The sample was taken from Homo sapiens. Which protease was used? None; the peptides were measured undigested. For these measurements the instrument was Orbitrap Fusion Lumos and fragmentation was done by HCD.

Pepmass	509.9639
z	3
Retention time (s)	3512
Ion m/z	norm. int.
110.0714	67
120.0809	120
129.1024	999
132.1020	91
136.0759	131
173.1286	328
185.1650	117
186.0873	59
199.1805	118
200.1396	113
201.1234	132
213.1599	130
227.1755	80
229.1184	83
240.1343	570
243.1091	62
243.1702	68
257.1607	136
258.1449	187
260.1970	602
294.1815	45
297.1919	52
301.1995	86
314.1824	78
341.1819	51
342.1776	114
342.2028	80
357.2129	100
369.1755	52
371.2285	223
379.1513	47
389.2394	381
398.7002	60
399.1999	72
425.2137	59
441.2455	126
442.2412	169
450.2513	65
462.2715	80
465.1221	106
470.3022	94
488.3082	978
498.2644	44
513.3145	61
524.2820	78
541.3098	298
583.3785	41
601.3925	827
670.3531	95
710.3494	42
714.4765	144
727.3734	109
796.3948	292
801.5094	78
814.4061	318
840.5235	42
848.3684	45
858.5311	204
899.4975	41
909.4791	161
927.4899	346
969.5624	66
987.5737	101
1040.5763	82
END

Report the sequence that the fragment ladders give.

The neutral mass calculated from the precursor m/z 509.9639 and charge 3+ is 1526.870 Da.

Take water plus a proton (19.018) as the start and read the y series from the C-terminus:
y1 132.1020: +113.0842 = L/I
y2 260.1970: +128.0950 = K
y3 389.2394: +129.0424 = E
y4 488.3082: +99.0688 = V
y5 601.3925: +113.0843 = L/I
y6 714.4765: +113.0840 = L/I
y7 801.5094: +87.0329 = S
y8 858.5311: +57.0217 = G
y9 987.5737: +129.0426 = E
Step from the final y ion to the whole peptide (MH+): 540.30 = an unresolved gap

b ladder, read from the N-terminal end, beginning with a proton (1.007):
b2 200.1396: +199.1323 = possibly A + K
b3 314.1824: +114.0428 = N
b ion 442.2412: +128.0588 = possibly Q, or A + G
b ion 541.3098: +99.0686 = V
b ion 670.3531: +129.0433 = E
b ion 727.3734: +57.0203 = G
b ion 814.4061: +87.0327 = S
b ion 927.4899: +113.0838 = L/I
b ion 1040.5763: +113.0864 = L/I

These steps get as far as [199.1323 Da]N[128.0588 Da]VEGSLLVEKL, leaving the gaps open. Mass does not tell L from I, so L stands for either.

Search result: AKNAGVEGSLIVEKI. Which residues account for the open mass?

Gap 199.1323 -> AK (199.132)
Gap 128.0588 -> AG (128.059)
The whole peptide comes to 1526.867 Da, against 1526.870 measured.

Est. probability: 95%
Peak annotations: 132.1020 is y1, 173.1286 is internal SL-CO, 185.1650 is internal IV-CO, 186.0873 is internal NA, 199.1805 is internal LI-CO, 200.1396 is b2, 201.1234 is internal SL, 213.1599 is internal IV, 227.1755 is internal LI, 229.1184 is internal VE, 240.1343 is internal EK-H2O, 243.1091 is internal NAG, 243.1702 is y2-NH3, 258.1449 is internal EK, 260.1970 is y2, 301.1995 is y5^2+, 314.1824 is b3, 342.1776 is internal NAGV, 342.2028 is internal IVE, 357.2129 is internal VEK, 371.2285 is y3-H2O, 389.2394 is y3, 398.7002 is b9-H2O^2+, 425.2137 is b5-NH3, 442.2412 is b5, 470.3022 is y4-H2O, 488.3082 is y4, 513.3145 is a6, 524.2820 is b6-NH3, 541.3098 is b6, 583.3785 is y5-H2O, 601.3925 is y5, 670.3531 is b7, 710.3494 is b8-NH3, 714.4765 is y6, 727.3734 is b8, 796.3948 is b9-H2O, 801.5094 is y7, 814.4061 is b9, 840.5235 is y8-H2O, 858.5311 is y8, 899.4975 is a10, 909.4791 is b10-H2O, 927.4899 is b10, 969.5624 is y9-H2O, 987.5737 is y9, 1040.5763 is b11